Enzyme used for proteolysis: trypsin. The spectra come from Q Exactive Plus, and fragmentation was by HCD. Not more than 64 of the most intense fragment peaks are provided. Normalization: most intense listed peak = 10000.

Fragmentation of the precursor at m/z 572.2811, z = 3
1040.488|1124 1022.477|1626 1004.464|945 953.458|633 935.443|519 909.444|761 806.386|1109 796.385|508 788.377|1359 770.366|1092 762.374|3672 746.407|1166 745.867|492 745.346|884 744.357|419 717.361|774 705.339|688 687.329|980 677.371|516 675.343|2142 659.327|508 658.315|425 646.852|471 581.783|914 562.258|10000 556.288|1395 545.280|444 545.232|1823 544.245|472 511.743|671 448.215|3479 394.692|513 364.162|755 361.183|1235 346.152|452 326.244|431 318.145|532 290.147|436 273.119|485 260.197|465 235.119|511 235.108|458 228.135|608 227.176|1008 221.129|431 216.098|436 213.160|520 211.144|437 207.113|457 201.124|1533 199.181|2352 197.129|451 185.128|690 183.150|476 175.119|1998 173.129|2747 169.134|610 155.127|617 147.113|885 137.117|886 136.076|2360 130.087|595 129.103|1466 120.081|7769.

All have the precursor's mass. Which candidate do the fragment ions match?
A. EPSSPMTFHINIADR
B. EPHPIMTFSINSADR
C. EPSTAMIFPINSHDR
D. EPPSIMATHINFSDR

Candidate B: EPHPIMTFSINSADR. The number of matched b and y ions is 3 for A, 13 for B, 2 for C and 2 for D.

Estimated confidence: 99%
Peak annotations: 562.258 y5 | 120.081 imm(F) | 762.374 y7 | 448.215 y4 | 173.129 SI-CO internal | 675.343 y6 | 175.119 y1 | 545.232 y5-NH3 | 1022.477 b9-H2O | 201.124 SI internal | 556.288 b5-H2O | 788.377 b7-H2O | 361.183 y3 | 1040.488 b9 | 806.386 b7 | 687.329 b6-H2O | 745.346 y7-NH3 | 909.444 y8 | 364.162 b3 | 705.339 b6 | 511.743 b9-H2O++ | 953.458 b8 | 228.135 IN internal | 935.443 b8-H2O | 394.692 b7-H2O++ | 235.119 PH internal | 273.119 y2-NH3 | 183.150 PI-CO internal | 544.245 y5-H2O | 235.108 FS internal | 207.113 FS-CO internal | 346.152 b3-H2O | 211.144 PI internal | 216.098 y4-NH3++ | 290.147 y2 | 658.315 y6-NH3 | 744.357 y7-H2O